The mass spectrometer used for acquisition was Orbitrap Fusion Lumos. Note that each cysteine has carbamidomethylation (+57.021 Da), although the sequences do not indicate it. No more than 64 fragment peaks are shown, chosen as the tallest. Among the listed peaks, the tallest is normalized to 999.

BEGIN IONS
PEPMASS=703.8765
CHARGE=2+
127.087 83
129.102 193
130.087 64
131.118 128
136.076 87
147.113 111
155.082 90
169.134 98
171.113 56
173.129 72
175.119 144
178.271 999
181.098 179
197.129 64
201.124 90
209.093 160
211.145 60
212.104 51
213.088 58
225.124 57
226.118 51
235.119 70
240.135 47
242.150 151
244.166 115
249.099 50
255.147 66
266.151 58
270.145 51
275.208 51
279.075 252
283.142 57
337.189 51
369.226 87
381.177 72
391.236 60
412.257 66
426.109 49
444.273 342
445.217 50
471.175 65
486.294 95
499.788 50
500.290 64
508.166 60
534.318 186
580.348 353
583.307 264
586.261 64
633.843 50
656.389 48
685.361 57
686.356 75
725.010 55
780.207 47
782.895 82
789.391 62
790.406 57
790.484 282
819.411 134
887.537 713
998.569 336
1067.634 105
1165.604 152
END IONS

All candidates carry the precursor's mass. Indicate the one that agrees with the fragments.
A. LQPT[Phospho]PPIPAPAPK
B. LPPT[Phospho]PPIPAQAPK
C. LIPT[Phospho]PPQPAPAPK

LQPT[Phospho]PPIPAPAPK, option A. Matches (b and y ions) = 10 for A, 4 for B and 4 for C.

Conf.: confident, 99%
Fragment ions: 129.10: y(1)-H2O+; 130.09: y(1)-NH3+; 147.11: y(1)+; 225.12: b(2)-NH3+; 240.14: int(APA); 242.15: b(2)+; 244.17: y(2)+; 266.15: int(PAP); 337.19: int(PAPA); 412.26: y(4)+; 444.27: y(9)++; 534.32: y(11)-H3PO4++; 580.35: y(6)+; 583.31: y(11)++; 586.26: int(PT[Phospho]PPI); 790.48: y(8)+; 887.54: y(9)+; 1067.63: y(11)-H3PO4+; 1165.60: y(11)+